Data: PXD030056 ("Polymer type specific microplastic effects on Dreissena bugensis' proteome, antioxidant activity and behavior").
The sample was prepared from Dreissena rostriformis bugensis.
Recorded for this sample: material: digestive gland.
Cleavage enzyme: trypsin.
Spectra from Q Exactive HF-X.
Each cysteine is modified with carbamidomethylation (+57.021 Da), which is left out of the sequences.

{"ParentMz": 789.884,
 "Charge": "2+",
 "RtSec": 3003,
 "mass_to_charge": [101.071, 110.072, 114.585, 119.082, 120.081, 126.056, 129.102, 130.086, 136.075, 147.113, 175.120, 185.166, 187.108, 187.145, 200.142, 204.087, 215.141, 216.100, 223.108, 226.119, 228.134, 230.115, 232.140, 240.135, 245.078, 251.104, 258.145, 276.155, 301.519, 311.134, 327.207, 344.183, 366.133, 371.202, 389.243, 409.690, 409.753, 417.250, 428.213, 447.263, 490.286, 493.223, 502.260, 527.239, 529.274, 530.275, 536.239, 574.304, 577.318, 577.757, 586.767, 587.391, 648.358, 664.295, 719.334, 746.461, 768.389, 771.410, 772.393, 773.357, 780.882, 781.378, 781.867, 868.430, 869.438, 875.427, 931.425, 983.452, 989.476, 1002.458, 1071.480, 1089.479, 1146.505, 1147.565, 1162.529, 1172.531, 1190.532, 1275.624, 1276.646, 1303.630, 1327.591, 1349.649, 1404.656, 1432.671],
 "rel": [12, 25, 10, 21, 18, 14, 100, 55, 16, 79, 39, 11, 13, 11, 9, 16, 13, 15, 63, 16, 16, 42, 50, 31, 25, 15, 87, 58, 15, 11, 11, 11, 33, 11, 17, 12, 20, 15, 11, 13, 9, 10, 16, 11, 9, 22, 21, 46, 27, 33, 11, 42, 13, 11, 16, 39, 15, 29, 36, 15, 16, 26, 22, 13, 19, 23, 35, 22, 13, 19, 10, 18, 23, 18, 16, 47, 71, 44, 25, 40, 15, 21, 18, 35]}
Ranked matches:
#1 TQSDLRDDASTIEK (99%)
Mods: none
Elemental formula: C63H107N19O28
Calculated mass: 1577.7533 Da
Matched intensity: 48%
Bond coverage: 8 of 13
Stretches of unproven order: T1-Q2, S3-D4, L5-D8
Peak assignments:
147.113 → y1
276.155 → y2
389.243 → y3
490.286 → y4
577.318 → y5
648.358 → y6
574.304 → y10(2+)
1349.649 → y12
230.115 → b2
931.425 → b8
1002.458 → b9
1089.479 → b10
1190.532 → b11
1303.630 → b12
1432.671 → b13
129.102 → y1-H2O
130.086 → y1-NH3
258.145 → y2-H2O
527.239 → b5-H2O
493.223 → b9-NH3(2+)
1071.480 → b10-H2O
536.239 → b10-H2O(2+)
1172.531 → b11-H2O
586.767 → b11-H2O(2+)
1275.624 → a12
1404.656 → a13
780.882 → parent-H2O(2+)
781.378 → parent-NH3(2+)
344.183 → int(TIE)
101.071 → immonium Q